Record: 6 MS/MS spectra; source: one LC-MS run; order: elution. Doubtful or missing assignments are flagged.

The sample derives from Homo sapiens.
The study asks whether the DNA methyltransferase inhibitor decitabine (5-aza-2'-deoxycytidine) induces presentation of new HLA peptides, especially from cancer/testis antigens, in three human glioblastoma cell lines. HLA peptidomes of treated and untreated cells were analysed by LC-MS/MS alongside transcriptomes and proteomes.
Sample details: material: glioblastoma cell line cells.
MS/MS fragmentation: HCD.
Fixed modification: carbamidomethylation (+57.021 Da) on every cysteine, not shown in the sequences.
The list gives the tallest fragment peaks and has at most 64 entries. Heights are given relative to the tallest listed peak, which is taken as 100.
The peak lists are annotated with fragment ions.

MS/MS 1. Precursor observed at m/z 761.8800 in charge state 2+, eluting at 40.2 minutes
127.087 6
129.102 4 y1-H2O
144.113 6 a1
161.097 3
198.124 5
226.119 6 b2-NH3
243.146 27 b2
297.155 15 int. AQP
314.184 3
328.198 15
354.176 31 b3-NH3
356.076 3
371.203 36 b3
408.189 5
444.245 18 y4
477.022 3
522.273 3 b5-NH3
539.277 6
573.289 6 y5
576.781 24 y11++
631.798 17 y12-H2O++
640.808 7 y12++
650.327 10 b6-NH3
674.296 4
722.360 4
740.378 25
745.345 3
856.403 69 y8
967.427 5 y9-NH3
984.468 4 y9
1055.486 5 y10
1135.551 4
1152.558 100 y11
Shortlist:
1) (+43.01)-KAQPAQPADEPAEK (95%)

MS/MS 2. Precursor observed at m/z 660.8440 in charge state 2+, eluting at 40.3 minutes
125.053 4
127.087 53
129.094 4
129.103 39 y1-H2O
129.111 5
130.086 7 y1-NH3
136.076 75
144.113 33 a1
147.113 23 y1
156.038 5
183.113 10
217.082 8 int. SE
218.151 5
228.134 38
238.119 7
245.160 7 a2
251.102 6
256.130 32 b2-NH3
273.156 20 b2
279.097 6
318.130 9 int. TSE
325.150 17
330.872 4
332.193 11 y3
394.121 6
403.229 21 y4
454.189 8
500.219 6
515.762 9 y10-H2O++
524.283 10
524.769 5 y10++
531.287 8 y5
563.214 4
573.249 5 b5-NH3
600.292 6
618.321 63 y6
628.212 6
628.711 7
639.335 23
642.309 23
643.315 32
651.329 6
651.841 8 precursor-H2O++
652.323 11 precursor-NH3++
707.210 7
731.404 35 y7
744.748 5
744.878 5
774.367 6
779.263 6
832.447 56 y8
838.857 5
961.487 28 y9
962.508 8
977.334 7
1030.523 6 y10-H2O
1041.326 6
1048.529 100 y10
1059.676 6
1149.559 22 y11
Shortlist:
1) (+43.01)-KTSETLSQAGQK (98%)

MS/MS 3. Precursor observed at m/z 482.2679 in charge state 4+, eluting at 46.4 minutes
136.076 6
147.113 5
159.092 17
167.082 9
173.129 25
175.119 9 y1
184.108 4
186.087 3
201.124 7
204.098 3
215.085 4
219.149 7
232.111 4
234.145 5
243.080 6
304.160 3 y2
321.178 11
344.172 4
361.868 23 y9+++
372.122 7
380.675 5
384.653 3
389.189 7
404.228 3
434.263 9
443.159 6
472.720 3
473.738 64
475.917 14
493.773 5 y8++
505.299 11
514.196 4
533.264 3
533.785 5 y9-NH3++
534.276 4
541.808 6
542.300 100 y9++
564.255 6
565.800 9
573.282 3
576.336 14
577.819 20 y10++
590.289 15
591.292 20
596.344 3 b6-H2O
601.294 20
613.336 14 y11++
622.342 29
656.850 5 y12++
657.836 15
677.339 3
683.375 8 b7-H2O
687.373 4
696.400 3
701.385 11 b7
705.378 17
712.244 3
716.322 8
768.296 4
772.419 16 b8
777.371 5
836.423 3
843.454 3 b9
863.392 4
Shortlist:
1) KPLTSSSAAPQRPISTQ(+0.98)R (80%)
2) KPLTSSSAAPQ(+0.98)RPISTQR (10%)
These differ only in where the modification sits.

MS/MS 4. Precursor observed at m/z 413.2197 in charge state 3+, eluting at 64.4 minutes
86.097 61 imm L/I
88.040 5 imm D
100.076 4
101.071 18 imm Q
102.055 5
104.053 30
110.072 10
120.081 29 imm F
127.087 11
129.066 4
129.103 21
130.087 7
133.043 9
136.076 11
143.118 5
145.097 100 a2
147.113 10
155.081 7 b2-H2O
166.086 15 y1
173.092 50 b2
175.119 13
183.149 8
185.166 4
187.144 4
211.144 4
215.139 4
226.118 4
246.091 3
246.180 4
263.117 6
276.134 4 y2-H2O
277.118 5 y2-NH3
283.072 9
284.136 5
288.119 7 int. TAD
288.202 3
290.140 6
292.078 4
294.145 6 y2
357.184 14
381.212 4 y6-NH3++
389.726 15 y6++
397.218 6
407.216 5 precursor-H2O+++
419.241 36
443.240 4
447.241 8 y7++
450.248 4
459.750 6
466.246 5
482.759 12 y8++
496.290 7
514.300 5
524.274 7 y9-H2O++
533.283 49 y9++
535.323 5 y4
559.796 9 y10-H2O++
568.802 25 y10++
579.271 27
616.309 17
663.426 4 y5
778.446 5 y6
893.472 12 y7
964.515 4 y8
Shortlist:
1) TATADDKKLQF (99%)

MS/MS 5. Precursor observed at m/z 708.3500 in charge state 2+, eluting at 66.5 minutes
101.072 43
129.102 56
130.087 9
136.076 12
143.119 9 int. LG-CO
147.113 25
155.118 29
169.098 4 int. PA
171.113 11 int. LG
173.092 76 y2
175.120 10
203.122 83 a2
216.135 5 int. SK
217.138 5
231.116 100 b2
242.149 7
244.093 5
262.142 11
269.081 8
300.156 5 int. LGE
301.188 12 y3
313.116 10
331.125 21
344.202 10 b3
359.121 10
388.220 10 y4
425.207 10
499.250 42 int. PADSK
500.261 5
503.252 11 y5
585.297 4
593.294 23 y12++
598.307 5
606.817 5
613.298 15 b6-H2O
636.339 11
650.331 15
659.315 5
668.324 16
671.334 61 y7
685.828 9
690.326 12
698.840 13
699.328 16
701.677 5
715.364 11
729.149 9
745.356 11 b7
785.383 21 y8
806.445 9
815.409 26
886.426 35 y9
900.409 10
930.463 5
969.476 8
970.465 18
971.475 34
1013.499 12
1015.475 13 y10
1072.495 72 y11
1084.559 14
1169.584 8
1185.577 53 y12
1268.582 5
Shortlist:
1) VMLGETNPADSKPG (99%)

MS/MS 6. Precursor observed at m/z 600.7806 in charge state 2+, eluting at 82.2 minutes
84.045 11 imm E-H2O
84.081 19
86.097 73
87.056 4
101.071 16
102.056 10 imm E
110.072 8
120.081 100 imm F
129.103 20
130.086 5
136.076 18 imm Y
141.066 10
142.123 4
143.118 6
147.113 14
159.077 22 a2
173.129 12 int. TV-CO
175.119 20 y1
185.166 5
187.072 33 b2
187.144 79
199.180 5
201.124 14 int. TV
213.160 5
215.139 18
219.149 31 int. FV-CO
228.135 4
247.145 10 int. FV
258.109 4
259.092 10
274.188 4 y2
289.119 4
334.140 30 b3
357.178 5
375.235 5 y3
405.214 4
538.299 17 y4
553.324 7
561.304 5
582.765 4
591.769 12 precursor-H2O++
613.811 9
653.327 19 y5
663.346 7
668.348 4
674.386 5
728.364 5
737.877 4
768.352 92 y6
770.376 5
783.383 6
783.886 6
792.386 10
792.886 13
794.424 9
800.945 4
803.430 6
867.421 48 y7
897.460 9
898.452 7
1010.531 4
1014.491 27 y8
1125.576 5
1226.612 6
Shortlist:
1) GEFVDDYTVR (99%)